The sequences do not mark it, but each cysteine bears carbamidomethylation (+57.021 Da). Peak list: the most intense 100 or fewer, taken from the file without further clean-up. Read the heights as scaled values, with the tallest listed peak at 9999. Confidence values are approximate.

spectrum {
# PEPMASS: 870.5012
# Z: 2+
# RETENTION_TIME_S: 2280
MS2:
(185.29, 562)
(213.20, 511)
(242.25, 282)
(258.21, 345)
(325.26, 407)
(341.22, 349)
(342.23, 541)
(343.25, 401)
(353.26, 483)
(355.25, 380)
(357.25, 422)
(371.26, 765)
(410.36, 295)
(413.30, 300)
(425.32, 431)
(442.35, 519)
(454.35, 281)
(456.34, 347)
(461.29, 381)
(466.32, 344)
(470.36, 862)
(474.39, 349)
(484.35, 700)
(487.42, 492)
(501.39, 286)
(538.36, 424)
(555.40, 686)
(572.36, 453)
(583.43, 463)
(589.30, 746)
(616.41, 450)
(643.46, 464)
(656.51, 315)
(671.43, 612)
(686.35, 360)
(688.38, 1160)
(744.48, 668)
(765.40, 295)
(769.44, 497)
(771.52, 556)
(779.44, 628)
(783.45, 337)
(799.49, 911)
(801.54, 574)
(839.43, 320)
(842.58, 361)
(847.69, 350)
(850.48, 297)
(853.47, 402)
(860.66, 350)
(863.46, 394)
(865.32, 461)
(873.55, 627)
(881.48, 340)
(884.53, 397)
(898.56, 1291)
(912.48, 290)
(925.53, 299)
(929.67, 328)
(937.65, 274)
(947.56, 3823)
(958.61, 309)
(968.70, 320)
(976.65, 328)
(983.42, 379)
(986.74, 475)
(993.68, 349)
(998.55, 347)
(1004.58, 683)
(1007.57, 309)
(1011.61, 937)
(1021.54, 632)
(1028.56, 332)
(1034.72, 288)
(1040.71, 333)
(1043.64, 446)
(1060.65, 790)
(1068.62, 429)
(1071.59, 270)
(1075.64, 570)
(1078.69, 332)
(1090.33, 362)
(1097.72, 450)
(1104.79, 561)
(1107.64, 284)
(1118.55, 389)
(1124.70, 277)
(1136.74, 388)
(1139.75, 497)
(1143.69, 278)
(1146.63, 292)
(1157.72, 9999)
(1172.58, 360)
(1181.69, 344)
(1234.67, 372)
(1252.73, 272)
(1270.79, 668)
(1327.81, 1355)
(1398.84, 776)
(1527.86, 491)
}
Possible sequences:
1. LVEAGLPLPAYEQVLK (almost certain)
Formula: C82H134N18O23 | Bonds covered: 11 of 15 | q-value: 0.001 | Measured neutral mass: 1738.988 Da
Interpreted peaks: a2 185.29, b2 213.20, y2-H2O 242.25, b4 413.30, a5 442.35, b5 or y4-NH3 470.36, y4 487.42, a6 555.40, b6 583.43, y5 616.41, y6 779.44, y7 850.48, y8 947.56, y9-NH3 1043.64, y9 1060.65, b11 1124.70, y10-H2O 1139.75, y10 1157.72, y11-H2O 1252.73, y11 1270.79, y12 1327.81, y13 1398.84, y14 1527.86

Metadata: Conditions of this sample: run type: fraction series; organism: Candidatus Nanohaloarchaeum antarcticus with Halorubrum lacusprofundi (enrichment co-culture); material: cells (whole cell protein extract); extract: SDS-PAGE gel slice, in-gel trypsin digest; fraction: gel slice below 52 kDa. The digest was prepared with trypsin. Data were collected on Orbitrap Fusion Lumos. MS2 resolution: low (0.5 m/z tolerance).